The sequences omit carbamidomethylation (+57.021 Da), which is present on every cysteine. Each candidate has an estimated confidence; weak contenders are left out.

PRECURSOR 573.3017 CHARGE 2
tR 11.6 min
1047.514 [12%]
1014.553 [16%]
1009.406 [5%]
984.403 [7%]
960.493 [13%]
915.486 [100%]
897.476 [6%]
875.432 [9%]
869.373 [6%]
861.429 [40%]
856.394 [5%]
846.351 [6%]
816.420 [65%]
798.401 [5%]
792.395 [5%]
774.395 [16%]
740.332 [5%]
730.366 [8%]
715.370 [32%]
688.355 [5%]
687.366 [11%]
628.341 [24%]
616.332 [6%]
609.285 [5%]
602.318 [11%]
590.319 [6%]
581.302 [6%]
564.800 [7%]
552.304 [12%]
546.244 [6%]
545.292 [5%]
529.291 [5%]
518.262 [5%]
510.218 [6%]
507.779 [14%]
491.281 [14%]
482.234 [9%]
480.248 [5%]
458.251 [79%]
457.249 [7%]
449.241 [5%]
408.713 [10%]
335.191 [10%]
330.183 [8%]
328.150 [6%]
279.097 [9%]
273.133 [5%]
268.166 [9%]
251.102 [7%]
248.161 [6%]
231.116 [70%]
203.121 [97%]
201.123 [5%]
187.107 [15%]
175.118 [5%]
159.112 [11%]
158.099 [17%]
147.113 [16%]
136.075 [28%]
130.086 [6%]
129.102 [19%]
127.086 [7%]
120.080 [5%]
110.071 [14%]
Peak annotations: 147.113 y1 +K, 248.161 y2 +T, 335.191 y3 +S, 491.281 y5 +GV, 628.341 y6 +H, 715.370 y7 +S, 816.420 y8 +T, 408.713 y8^2, 915.486 y9 +V, 458.251 y9^2, 1014.553 y10 +V, 507.779 y10^2, 231.116 b2 +MV, 330.183 b3 +V, 518.262 b5 +TS, 129.102 y1-H2O, 130.086 y1-NH3, 798.401 y8-H2O, 897.476 y9-H2O, 449.241 y9-H2O^2, 203.121 a2, 159.112 internal VS-CO, 187.107 internal VS, 201.123 internal VT, 110.071 immonium H
Likeliest peptide: MVVTSHGVSTK (0.99)
Mods: none | Calculated monoisotopic mass: 1144.5910 Da | Explained intensity: 65% | Backbone bonds with an ion: 9 of 10 | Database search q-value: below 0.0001 | Protein: Integrin alpha-M (ITGAM, P11215) | Specificity: one end was not made by the enzyme

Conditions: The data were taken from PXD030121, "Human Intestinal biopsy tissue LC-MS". Sample species: Homo sapiens. Digestion protease: trypsin. MS instrument: Orbitrap Exploris 480 | fragmentation: HCD.